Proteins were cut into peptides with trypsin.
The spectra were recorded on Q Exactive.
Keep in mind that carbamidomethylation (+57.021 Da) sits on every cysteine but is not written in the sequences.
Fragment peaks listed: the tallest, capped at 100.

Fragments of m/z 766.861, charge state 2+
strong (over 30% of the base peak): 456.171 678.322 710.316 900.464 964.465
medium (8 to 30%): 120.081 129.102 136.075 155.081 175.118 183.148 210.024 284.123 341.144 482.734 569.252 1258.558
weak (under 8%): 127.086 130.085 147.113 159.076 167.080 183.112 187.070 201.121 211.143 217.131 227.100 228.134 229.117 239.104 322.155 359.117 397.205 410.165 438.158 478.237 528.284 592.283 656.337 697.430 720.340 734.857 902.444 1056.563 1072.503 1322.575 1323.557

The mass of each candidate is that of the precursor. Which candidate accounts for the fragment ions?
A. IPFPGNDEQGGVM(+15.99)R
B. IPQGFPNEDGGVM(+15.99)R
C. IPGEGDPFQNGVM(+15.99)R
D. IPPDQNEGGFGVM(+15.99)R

C, IPGEGDPFQNGVM(+15.99)R.

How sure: almost certain
Ions assigned: imm(F) (120.081), y1 (175.118), a2 (183.148), b2 (211.143), PGE internal (284.123), y2 (322.155), PGEG internal (341.144), GEGD internal (359.117), b4 (397.205), PGEGD internal (456.171), y4 (478.237), y8^2 (482.734), y5-CH4SO (528.284), b6 (569.252), y5 (592.283), y13^2 (710.316), y6 (720.340), precursor-CH4SO^2 (734.857), y8-CH4SO (900.464), y8 (964.465), y10-CH4SO (1072.503), y12 (1322.575)